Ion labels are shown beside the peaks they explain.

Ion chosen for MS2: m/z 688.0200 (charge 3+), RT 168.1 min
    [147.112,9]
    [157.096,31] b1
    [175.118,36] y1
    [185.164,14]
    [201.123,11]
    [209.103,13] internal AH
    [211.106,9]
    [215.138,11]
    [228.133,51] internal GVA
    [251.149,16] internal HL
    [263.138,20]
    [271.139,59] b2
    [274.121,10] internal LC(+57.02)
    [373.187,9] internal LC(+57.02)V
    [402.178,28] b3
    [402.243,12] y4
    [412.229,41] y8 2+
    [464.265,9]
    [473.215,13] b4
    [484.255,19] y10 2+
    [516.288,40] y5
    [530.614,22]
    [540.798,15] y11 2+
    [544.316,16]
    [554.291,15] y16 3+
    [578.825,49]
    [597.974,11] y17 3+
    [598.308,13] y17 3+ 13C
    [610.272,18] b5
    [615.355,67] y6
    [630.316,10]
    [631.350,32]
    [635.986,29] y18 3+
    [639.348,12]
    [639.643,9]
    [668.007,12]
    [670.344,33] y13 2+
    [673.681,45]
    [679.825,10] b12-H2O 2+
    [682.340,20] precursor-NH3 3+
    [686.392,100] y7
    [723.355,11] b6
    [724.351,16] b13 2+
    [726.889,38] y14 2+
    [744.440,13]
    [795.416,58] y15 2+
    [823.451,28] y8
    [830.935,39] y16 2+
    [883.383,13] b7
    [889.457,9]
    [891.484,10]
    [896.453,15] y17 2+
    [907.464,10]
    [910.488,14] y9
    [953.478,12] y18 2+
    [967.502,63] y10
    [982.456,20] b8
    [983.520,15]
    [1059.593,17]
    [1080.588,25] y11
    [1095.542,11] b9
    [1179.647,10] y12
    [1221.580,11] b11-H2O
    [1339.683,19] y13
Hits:
1) (+43.01)-INMAHLC(+57.02)VIGSHAVNGVAR (99%)
Mods: carbamylation on the N-terminus and carbamidomethylation on C7
Calculated mass: 2061.0360 Da
Error: +1.0 ppm
Intensity explained: 75%
Taxon: Homo sapiens
Stretches of unproven order: G16-A18

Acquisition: The sample material stems from Homo sapiens. Recorded for this sample: material: glioblastoma cell line cells. Ions fragmented via HCD.